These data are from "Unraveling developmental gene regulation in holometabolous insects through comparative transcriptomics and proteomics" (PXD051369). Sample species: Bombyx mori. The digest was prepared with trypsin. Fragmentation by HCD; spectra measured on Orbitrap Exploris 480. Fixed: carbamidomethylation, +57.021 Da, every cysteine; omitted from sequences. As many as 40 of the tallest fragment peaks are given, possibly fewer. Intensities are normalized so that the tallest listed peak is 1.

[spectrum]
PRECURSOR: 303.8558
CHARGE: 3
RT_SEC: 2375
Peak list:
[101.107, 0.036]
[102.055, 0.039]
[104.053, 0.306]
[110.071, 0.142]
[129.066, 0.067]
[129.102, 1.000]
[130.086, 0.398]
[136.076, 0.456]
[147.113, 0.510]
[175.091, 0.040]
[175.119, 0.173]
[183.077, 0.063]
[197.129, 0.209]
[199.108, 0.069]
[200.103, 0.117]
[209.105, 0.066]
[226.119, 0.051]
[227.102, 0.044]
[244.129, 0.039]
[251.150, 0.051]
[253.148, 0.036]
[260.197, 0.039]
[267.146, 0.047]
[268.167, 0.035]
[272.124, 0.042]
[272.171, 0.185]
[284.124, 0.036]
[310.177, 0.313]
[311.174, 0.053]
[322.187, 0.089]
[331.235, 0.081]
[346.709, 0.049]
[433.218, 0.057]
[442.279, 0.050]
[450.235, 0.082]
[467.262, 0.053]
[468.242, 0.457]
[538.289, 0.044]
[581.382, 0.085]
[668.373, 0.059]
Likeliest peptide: LKPEGLPR (probable)
Modified residues: none
Molecular formula: C41H72N12O11
Theoretical neutral mass: 908.5444 Da
Precursor mass error: +1.3 ppm
Matched intensity: 9%
Bond coverage: 4 of 7
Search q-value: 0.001
From protein: Inosine triphosphate pyrophosphatase (733043, Q1HPH5)
Location: 91-98
Organism: Bombyx mori
Stretches of unproven order: L1-K2, P3-E4, G5-L6
Labelled peaks:
101.107  imm. K
102.055  imm. E
175.119  y1
272.171  y2
442.279  y4
668.373  y6